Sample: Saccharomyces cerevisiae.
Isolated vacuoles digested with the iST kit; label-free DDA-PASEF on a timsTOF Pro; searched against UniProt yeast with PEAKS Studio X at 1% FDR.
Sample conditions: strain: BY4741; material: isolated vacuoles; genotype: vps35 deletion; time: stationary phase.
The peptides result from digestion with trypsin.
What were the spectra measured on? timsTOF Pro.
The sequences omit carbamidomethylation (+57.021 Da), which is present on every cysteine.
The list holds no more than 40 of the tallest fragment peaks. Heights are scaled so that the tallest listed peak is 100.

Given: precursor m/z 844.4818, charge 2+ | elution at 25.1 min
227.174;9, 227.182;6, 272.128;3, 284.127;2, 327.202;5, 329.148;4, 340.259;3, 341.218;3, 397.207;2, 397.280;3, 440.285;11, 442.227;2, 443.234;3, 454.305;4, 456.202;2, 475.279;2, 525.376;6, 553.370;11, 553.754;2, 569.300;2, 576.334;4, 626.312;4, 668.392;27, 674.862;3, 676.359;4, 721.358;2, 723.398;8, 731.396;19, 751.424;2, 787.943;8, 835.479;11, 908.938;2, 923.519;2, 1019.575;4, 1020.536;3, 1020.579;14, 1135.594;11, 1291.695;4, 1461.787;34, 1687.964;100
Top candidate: LLLGGVDPSLFTGTLGK
Estimated confidence: near certain, 99%
Formula: C78H130N18O23 | Theoretical neutral mass: 1686.9556 Da | Backbone bonds with an ion: 11 of 16 | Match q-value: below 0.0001 | From protein: Aspartic proteinase yapsin-7 (YPS7, Q06325) | Taxon: Saccharomyces cerevisiae
Marked peaks: 475.279 is y_5 | 576.334 is y_6 +T | 723.398 is y_7 +F | 923.519 is y_9 +SL | 1020.579 is y_10 +P | 1135.594 is y_11 +D | 1291.695 is y_13 +GV | 674.862 is y_14++ +G | 1461.787 is y_15 +L | 731.396 is y_15++ | 787.943 is y_16++ +L | 227.174 is b_2 +LL | 340.259 is b_3 +L | 397.280 is b_4 +G | 454.305 is b_5 +G | 553.370 is b_6 +V | 668.392 is b_7 +D | 525.376 is a_6 | 835.479 is prec-H2O++ | 1687.964 is prec | 327.202 is internal-LGGV | 329.148 is internal-GGVD | 341.218 is internal-LLGG